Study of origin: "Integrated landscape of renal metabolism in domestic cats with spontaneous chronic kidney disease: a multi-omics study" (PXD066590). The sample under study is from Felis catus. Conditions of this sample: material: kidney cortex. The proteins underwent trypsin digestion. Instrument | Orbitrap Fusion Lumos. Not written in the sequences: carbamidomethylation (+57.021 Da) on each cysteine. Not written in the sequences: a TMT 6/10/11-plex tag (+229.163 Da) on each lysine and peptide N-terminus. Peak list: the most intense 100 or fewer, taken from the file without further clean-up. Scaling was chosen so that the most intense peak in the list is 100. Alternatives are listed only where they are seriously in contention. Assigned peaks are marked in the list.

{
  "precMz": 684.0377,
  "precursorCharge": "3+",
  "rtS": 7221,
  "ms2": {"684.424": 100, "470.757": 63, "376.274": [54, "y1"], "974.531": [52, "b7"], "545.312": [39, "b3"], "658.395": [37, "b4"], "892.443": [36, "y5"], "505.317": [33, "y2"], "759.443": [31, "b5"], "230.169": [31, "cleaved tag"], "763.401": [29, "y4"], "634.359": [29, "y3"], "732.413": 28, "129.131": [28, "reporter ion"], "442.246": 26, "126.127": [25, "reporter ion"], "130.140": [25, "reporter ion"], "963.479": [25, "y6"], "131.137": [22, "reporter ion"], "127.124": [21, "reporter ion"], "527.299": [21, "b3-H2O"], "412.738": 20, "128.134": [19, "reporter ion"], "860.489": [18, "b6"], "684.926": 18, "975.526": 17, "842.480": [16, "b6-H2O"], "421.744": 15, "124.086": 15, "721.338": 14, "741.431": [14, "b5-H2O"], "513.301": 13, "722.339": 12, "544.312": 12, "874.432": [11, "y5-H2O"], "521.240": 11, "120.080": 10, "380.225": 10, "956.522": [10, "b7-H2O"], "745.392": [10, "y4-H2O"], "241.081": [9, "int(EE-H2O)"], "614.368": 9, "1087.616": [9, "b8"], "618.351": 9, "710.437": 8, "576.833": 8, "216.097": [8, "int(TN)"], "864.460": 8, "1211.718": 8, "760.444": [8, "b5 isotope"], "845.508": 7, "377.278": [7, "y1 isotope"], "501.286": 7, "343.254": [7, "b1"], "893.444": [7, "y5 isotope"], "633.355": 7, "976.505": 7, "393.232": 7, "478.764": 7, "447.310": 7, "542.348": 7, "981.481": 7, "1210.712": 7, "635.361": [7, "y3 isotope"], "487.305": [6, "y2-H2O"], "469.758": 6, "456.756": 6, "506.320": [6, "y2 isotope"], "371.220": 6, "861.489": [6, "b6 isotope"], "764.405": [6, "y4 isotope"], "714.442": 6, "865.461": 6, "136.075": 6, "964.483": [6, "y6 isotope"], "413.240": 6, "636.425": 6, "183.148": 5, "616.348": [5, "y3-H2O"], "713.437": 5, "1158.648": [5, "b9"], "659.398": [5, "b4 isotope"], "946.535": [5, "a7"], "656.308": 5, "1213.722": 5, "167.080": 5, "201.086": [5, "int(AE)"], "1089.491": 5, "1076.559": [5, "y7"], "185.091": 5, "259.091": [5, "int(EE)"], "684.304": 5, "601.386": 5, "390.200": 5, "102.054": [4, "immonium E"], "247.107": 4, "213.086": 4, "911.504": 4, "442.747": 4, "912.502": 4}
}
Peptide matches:
1. ISDLTTNLAEEEEK (secure, 99%)
PTMs: only the fixed ones | Elemental formula: C82[13C]8H150N18[15N]2O33 | Theoretical neutral mass: 2049.0883 Da | Share of listed intensity explained: 55% | Cleavages seen: 12 of 13 | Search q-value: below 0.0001 | From protein: Myosin heavy chain 11 (MYH11, A0ABI7XLU1) | Location: 1015-1028 | Species: Felis catus | Stretches of unproven order: S2-D3